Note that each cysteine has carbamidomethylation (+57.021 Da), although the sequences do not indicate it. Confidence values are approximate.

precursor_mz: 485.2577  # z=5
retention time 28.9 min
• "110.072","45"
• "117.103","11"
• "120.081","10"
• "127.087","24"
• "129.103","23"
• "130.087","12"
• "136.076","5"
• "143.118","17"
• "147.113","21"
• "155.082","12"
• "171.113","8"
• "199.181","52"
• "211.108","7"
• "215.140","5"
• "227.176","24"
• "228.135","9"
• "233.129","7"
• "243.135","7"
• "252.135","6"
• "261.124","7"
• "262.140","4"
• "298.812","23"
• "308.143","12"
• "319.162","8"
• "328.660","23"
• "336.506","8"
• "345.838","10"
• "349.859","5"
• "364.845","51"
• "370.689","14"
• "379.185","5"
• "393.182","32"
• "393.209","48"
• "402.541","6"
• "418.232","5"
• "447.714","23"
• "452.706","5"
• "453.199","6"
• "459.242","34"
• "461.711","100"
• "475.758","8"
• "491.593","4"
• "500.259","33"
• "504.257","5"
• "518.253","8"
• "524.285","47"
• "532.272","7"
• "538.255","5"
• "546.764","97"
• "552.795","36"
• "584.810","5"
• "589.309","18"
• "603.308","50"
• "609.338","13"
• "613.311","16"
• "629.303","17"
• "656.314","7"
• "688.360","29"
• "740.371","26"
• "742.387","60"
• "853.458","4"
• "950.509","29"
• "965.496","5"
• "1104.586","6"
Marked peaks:
mz,ion
147.113,y1+ +K
262.140,y2+ +D
319.162,y3+ +G
418.232,y4+ +V
532.272,y5+ +N
603.308,y6+ +A
740.371,y7+ +H
370.689,y7++
853.458,y8+ +I
950.509,y9+ +P
475.758,y9++
524.285,y10++ +P
349.859,y10+++
1104.586,y11+ +G
552.795,y11++
609.338,y12++ +L
656.314,b5+
328.660,b5++
393.182,b6++ +E
461.711,b7++ +H
308.143,b7+++
518.253,b8++ +L
345.838,b8+++
546.764,b9++ +G
364.845,b9+++
402.541,b10+++ +I
688.360,b12++ +LG
459.242,b12+++
491.593,b13+++ +P
129.103,y1-H2O+
130.087,y1-NH3+
452.706,b7-H2O++
453.199,b7-NH3++
538.255,b9-NH3++
127.087,int GP-CO
143.118,int LG-CO
155.082,int GP
171.113,int LG
199.181,int IL-CO
227.176,int IL
252.135,int GPP
110.072,imm H
Match: (+27.99)-RRAEDEHLGILGPPIHANVGDK, 0.85
PTMs: formylation on the N-terminus | Calculated mass: 2421.2513 Da | Precursor error: +0.3 ppm | Bonds covered: 17 of 21

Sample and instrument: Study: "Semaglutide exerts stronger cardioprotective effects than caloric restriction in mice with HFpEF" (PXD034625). The specimen is from Mus musculus. Experimental condition: material: blood plasma. The proteins underwent trypsin digestion. Fragmentation = HCD.